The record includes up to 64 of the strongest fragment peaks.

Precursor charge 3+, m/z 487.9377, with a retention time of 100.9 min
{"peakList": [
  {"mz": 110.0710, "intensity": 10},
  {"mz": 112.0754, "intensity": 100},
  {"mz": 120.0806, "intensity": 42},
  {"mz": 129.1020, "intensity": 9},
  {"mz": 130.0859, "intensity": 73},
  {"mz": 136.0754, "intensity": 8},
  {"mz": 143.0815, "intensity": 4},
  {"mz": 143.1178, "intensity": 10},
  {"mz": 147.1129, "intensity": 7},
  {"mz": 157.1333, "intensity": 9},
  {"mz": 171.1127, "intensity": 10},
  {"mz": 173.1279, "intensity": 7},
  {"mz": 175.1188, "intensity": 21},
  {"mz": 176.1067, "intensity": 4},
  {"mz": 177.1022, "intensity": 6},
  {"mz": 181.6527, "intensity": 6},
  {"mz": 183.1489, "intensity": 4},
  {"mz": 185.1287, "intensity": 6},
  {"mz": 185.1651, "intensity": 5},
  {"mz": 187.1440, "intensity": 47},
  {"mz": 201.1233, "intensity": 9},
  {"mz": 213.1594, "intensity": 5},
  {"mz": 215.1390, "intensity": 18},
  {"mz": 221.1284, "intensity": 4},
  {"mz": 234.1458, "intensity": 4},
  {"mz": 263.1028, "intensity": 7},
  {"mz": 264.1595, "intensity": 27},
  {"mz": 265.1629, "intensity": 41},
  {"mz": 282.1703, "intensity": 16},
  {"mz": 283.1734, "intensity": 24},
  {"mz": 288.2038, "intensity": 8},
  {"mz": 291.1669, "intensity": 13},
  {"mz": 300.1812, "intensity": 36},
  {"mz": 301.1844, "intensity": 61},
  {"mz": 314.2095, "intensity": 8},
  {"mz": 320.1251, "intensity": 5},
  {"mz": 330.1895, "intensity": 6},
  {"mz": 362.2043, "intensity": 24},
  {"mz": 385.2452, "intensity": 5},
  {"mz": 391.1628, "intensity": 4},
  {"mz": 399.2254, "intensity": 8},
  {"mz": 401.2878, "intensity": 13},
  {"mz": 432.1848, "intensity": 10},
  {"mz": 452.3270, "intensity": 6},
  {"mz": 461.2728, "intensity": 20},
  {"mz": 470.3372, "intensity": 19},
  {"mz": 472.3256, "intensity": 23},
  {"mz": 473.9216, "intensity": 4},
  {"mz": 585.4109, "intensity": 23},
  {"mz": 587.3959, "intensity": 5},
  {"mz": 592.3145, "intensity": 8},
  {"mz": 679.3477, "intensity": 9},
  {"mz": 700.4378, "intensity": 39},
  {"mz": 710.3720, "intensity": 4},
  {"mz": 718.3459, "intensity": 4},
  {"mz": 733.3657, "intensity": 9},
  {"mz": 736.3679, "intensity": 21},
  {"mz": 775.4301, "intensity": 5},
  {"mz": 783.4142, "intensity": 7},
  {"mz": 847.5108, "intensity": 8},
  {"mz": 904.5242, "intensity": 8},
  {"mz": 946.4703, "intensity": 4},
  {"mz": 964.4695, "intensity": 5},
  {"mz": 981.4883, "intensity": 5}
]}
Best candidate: TIVALDLGSMVAGSK
Reliability: very strong
Next best: -
Modifications: none | Explained intensity: 29% | Protein match: Chaperone protein ClpB (clpB, P9WPD1) | Protein positions: 236-250
Peak annotations: y1-H2O = 129.1020, y1-NH3 = 130.0859, y1 = 147.1129, a2 = 187.1440, b2 = 215.1390, y2 = 234.1458, y3 = 291.1669, b3 = 314.2095, y4 = 362.2043, b4 = 385.2452, int VALD = 399.2254, y5 = 461.2728, y6 = 592.3145, y7 = 679.3477, y8 = 736.3679, y10-H2O = 946.4703, y10 = 964.4695

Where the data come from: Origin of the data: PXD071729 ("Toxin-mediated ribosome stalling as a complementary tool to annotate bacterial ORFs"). Sample source (organism): Mycobacterium tuberculosis H37Rv. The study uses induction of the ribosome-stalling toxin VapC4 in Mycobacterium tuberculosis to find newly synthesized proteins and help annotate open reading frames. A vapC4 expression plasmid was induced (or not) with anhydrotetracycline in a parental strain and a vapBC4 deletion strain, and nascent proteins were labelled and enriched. Peptides were generated by digestion with trypsin. Measurements were performed with Orbitrap Eclipse as the instrument.